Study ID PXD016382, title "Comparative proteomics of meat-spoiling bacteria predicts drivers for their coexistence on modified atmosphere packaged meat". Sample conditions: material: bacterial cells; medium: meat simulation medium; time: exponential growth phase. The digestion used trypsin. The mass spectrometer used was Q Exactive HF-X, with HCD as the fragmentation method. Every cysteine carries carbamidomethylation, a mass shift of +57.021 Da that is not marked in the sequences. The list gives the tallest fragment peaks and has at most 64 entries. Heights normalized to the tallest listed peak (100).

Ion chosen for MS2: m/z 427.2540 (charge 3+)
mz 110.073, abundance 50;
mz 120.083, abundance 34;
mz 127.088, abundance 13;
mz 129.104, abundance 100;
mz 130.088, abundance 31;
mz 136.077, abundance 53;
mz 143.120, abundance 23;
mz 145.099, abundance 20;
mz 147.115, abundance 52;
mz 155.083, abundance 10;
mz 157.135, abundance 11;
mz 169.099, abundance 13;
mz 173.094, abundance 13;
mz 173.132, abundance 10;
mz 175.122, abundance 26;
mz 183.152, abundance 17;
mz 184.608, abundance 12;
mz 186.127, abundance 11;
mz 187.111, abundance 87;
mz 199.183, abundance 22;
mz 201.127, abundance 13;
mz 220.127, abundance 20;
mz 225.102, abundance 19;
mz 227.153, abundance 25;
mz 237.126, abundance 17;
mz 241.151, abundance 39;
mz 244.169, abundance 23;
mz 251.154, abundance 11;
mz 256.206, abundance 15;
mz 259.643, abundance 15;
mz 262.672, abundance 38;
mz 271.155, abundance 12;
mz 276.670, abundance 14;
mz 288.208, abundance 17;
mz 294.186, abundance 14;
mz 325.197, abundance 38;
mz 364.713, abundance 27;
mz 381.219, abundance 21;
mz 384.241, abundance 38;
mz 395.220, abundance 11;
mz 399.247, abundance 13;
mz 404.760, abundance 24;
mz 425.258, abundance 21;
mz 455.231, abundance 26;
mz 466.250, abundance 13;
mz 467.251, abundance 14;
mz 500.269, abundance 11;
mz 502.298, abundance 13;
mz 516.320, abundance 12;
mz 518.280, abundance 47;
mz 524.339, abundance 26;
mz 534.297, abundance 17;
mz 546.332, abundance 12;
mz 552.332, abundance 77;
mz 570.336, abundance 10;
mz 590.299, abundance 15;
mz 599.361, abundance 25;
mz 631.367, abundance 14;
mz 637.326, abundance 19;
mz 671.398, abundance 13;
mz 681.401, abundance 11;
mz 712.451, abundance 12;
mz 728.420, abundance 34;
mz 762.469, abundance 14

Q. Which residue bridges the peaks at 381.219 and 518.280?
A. Here the gap is 137.061, a match for histidine (H) with its residue mass of 137.059.

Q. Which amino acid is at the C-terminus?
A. Lysine, K.

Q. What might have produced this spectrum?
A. GGRIPAPIHSFK - firm

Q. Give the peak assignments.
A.
147.115	y1
294.186	y2
381.219	y3
518.280	y4
259.643	y4^2+
631.367	y5
728.420	y6
364.713	y6^2+
271.155	b3
384.241	b4
241.151	b5^2+
552.332	b6
276.670	b6^2+
325.197	b7^2+
762.469	b8
129.104	y1-H2O
130.088	y1-NH3
500.269	y4-H2O
524.339	a6
169.099	int PA
225.102	int HS
251.154	int IH
110.073	H immonium
120.083	F immonium

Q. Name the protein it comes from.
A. UPF0210 protein RAK27_07590 (RAK27_07590, A0AAW9K5K6, Carnobacterium maltaromaticum), residues 439 to 450 (shared; other genes: 1).

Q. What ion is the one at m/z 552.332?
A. The m/z 552.332 peak is b6, meaning the first 6 residues (GGRIPA), charge 1+.